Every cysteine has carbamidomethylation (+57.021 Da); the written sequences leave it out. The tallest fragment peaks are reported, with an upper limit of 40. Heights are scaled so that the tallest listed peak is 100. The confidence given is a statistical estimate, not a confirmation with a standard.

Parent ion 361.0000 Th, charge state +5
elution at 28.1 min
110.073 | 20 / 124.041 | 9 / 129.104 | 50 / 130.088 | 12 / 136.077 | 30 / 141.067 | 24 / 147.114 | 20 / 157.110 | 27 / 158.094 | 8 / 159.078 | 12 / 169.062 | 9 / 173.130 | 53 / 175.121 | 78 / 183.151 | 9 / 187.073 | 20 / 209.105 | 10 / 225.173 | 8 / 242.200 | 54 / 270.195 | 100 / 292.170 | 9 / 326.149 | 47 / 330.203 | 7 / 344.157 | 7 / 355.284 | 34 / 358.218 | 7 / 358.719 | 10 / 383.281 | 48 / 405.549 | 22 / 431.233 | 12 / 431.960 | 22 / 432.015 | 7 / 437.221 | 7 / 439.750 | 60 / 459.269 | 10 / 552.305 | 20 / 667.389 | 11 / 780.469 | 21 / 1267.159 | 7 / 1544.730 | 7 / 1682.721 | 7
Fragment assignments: y1 +K 147.11, y5 667.39, y6 +L 780.47, y7^2+ +H 459.27, y9^2+ +DA 552.31, b2 +RL 270.20, b3 +L 383.28, y1-18 129.10, y1-17 130.09, a2 242.20, a3 355.28, int(EG-28) 159.08, int(EG-18) 169.06, int(EG) 187.07, int(AH) 209.11, int(YK) 292.17, int(DAHL) 437.22, immonium H 110.07, immonium Y 136.08
First choice: RLLEGEDAHLTQYKK, probability 0.99
Calculated mass: 1799.9530 Da | Precursor mass error: +5.9 ppm | Intensity explained: 53% | Species: Homo sapiens | Neutral mass: 1799.964 Da | Residues the ladder does not order: R1-L2, E4-E6, D7-A8, T11-K14

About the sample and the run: This one is from Homo sapiens. Peptides were generated by digestion with trypsin. Peptides were fragmented with HCD.